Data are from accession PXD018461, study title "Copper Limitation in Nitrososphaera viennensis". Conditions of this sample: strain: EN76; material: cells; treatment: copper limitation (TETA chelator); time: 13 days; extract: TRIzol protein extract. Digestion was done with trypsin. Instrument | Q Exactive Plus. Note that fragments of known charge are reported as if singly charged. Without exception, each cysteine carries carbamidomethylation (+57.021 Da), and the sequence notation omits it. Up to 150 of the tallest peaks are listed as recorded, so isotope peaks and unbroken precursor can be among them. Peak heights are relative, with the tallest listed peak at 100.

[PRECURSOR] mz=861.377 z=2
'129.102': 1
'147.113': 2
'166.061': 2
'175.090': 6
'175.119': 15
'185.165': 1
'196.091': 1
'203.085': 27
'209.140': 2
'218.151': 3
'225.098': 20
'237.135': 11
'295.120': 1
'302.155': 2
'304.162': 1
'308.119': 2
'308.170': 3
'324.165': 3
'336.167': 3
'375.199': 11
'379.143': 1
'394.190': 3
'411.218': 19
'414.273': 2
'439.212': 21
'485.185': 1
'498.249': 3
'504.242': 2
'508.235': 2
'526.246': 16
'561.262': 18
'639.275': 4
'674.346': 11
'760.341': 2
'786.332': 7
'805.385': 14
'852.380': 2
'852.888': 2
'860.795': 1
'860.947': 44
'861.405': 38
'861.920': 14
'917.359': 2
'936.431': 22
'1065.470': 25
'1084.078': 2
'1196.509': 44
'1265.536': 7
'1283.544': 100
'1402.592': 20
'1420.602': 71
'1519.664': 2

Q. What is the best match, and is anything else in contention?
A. MAVHSMEMMIGEAER 0.99

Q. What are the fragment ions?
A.
175.119: y1
304.162: y2
375.199: y3
504.242: y4
561.262: y5
674.346: y6
805.385: y7
936.431: y8
1065.470: y9
1196.509: y10
1283.544: y11
1420.602: y12
1519.664: y13
760.341: y13++
203.085: b2
302.155: b3
439.212: b4
526.246: b5
786.332: b7
917.359: b8
394.190: y7-H2O++
1265.536: y11-H2O
1402.592: y12-H2O
508.235: b5-H2O
639.275: b6-H2O
175.090: a2
411.218: a4
498.249: a5
852.380: p-H2O++
209.140: int. VH-CO
225.098: int. HS
237.135: int. VH
308.170: int. AVH
324.165: int. VHS
485.185: int. HSME
852.888: p-H2O++ 13C

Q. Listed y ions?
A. y1, y2, y3, y4, y5, y6, y7, y8, y9, y10, y11, y12 and y13.